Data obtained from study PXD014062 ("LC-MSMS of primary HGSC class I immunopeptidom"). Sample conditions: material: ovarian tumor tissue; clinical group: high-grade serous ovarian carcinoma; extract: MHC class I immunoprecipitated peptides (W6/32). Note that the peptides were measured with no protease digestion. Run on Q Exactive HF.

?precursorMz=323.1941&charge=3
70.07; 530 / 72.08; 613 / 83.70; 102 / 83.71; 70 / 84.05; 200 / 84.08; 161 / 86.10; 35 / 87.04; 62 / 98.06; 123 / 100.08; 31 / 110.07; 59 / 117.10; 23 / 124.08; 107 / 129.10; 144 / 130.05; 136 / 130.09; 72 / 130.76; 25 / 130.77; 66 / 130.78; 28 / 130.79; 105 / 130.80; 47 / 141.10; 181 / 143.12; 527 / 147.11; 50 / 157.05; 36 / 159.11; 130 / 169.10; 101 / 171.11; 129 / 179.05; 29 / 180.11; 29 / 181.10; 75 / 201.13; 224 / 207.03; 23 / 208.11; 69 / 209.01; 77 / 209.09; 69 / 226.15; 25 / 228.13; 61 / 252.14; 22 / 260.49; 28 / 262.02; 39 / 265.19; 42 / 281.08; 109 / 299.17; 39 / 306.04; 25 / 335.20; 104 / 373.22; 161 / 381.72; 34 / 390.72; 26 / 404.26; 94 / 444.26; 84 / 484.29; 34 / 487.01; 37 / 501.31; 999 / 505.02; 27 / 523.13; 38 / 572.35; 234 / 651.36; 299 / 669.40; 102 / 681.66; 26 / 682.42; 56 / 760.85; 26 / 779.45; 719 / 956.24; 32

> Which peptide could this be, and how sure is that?
- AVQPAPTRK, 0.99

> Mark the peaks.
70.07 = imm(P), 72.08 = imm(V), 84.05 = imm(Q-17), 84.08 = imm(K-17), 129.10 = y1-18, 130.09 = y1-17, 141.10 = PA-28 internal, 143.12 = a2, 147.11 = y1, 169.10 = PA internal, 171.11 = b2, 228.13 = VQ internal, 299.17 = b3, 335.20 = y6^2, 390.72 = y7-17^2, 404.26 = y3, 484.29 = y4-17, 501.31 = y4, 572.35 = y5, 669.40 = y6, 779.45 = y7-18

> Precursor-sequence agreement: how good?
Taking 323.1943 as the calculated m/z, the error equals -0.6 ppm.